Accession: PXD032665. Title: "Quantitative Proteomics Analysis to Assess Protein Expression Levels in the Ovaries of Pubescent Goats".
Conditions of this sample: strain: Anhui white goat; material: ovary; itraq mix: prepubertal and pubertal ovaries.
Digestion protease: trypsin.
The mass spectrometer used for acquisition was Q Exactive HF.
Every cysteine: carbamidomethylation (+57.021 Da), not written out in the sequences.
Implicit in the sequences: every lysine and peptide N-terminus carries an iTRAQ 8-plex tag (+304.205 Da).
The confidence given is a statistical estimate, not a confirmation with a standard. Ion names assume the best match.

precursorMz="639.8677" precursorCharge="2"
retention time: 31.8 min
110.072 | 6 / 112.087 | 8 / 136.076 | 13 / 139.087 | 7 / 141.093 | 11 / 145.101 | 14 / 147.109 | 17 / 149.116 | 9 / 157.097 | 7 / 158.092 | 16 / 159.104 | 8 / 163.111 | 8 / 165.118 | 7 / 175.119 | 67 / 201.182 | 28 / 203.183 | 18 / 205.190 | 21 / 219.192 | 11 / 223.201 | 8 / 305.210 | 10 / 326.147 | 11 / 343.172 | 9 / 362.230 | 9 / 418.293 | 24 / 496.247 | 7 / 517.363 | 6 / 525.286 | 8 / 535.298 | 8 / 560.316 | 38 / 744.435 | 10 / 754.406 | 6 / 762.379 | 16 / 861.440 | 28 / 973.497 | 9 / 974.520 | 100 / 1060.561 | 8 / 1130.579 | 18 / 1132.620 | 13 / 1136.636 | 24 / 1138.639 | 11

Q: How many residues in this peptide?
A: Its length is 9 residues.

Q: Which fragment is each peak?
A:
| m/z | ion |
|---|---|
| 175.119 | y1 |
| 560.316 | y5 |
| 762.379 | y7 |
| 861.440 | y8 |
| 418.293 | b1 |
| 517.363 | b2 |
| 158.092 | y1-NH3 |
| 343.172 | y3-NH3 |
| 112.087 | imm. R-NH3 |
| 305.210 | tag ion |

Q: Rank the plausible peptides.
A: LVSDTVGQR, 95%